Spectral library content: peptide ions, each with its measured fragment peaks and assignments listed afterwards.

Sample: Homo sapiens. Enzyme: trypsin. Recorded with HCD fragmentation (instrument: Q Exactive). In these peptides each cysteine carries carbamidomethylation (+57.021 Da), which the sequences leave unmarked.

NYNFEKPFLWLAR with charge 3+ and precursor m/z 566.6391
120.082 327 F immonium
129.104 470
136.077 486 Y immonium
146.061 85
147.115 75
156.081 81
159.093 119 W immonium
175.121 167 y1
185.166 69
191.084 82
197.131 72
199.183 108
233.096 112
234.128 89
240.138 183
250.122 541 a2
262.122 87 internal NF
278.116 172 b2
300.951 111
359.247 134 y3
391.168 85 internal NFE
451.238 74
452.267 79
515.815 91 y8^2
531.290 137
545.324 267 y4
644.375 237
658.417 110 y5
710.895 152 y11^2
711.370 117
757.461 190
758.450 71
775.434 81
797.419 197
805.495 81 y6
870.517 166
902.535 999 y7
1030.616 142 y8
1031.635 81
1159.682 71 y9
Est. probability: 99%

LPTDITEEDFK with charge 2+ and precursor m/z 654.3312
102.056 220 E immonium
104.054 250
110.073 288
120.082 628 F immonium
129.104 999 y1-H2O
130.088 348 y1-NH3
133.044 136
136.077 413
147.115 647 y1
171.115 296 internal PT-CO
175.121 240
183.151 321 a2
199.110 242 internal PT
201.123 151
211.148 251 b2
217.085 158 internal TD
226.121 246
244.133 132
294.186 526 y2
314.136 172 internal PTD
409.210 160 y3
427.223 235 b4
532.765 276
543.354 143
597.786 876 y10^2
637.266 191
761.418 202
768.350 448 y6
877.481 154
881.419 216 y7
901.387 143
934.505 200
951.546 190
996.460 436 y8
997.448 151
1011.461 180
1064.565 148
1097.507 609 y9
1098.493 272
1194.585 171 y10
Est. probability: 99%

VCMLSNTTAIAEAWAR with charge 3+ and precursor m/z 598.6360
136.077 90
159.094 322 W immonium
175.121 148 y1
200.105 60
230.130 54
232.113 79 a2
243.082 72
258.127 92
260.109 223 b2
271.144 76
276.170 88
358.190 82
370.251 134
386.185 112
391.151 61 b3
394.677 52
412.204 68
429.227 102
432.241 64 y3
436.198 168
445.204 50
457.224 162
503.281 174 y4
504.257 50
518.294 141
594.309 77
632.323 229 y5
651.323 75
703.360 425 y6
707.388 85
739.492 999
809.473 84
810.533 336
816.447 210 y7
835.455 61
887.485 179 y8
936.453 352
938.510 117
988.523 51
996.601 63
Est. probability: 99%